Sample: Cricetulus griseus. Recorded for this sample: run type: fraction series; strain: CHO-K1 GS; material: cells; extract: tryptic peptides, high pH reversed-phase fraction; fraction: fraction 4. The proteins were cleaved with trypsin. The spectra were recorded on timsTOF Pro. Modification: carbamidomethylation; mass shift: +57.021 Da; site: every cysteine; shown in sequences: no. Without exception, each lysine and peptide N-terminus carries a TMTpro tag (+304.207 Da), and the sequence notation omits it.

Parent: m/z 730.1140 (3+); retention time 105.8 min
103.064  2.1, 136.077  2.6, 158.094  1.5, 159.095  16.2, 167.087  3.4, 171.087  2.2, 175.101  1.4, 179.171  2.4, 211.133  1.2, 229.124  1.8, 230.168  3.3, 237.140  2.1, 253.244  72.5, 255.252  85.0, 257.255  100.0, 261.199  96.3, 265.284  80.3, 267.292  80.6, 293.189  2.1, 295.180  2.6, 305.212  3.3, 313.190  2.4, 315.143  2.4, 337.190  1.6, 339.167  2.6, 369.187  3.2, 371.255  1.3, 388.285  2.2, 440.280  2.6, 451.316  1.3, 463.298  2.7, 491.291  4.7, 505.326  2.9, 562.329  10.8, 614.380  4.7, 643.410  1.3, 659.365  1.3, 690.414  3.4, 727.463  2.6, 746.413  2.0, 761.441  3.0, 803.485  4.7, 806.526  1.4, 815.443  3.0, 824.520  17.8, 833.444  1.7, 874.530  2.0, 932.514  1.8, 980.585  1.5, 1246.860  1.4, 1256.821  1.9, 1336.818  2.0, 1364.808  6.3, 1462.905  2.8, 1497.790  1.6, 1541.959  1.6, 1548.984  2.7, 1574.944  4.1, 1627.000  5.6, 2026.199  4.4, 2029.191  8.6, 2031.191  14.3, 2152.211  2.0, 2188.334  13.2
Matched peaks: 451.32 (y1); 614.38 (y2); 727.46 (y3); 824.52 (y4); 1256.82 (y5); 1627.00 (y9); 491.29 (b1); 562.33 (b2); 746.41 (b4); 833.44 (b5); 932.51 (b6); 1364.81 (b7); 1574.94 (b9); 463.30 (a1); 1336.82 (a7); 2188.33 (precursor); 136.08 (Imm-Y); 305.21 (intact tag)
Plausible peptides:
#1 WAPSSVKPIYK (fairly high, 90%)
Mods: only the fixed ones
Calculated monoisotopic mass: 2187.3237 Da
Matched intensity: 12%
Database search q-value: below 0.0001
Precursor neutral mass: 2187.320 Da
Stretches of unproven order: P3-S4